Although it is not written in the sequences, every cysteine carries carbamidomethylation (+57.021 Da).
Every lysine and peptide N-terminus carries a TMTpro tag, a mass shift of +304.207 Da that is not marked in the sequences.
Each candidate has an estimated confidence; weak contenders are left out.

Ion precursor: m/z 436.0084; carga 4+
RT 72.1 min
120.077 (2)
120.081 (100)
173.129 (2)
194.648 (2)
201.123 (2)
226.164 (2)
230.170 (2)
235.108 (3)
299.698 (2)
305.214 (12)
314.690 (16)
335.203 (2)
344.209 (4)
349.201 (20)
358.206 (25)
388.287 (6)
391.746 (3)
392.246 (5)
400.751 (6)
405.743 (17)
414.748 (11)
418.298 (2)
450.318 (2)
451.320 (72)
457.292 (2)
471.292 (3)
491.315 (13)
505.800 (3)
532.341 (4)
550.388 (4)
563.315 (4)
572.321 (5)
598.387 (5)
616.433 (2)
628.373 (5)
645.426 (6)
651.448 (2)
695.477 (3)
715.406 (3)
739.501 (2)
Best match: SVHSLISDFK
Confidence in the match: 0.99
Could also be: none
Chemical formula: C67[13C]14H131N15[15N]4O22
Monoisotopic mass: 1740.0067 Da
Error: -1.3 ppm
Matched intensity: 85%
Cleavages seen: 8 of 9
Measured neutral mass: 1740.004 Da
Order taken from the database: S7-D8
Fragment annotation:
ion	m/z
F immonium	120.081
int(SL-CO)	173.129
int(SL)	201.123
y1++	226.164
y2++	299.698
cleaved tag	305.214
b3++	314.690
b4-H2O++	349.201
b4++	358.206
b1	392.246
b5-H2O++	405.743
b5++	414.748
y1	451.320
b6++	471.292
b2	491.315
b7-H2O++	505.800
b8-H2O++	563.315
b8++	572.321
y2	598.387
b3	628.373
b4	715.406

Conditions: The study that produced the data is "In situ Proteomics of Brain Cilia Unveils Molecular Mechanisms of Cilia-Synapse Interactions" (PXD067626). The sample was sourced from Mus musculus. Experimental condition: extract: streptavidin-enriched biotinylated proteins; fraction: fraction 11. The proteins had been digested by trypsin. For these spectra the fragmentation method was HCD.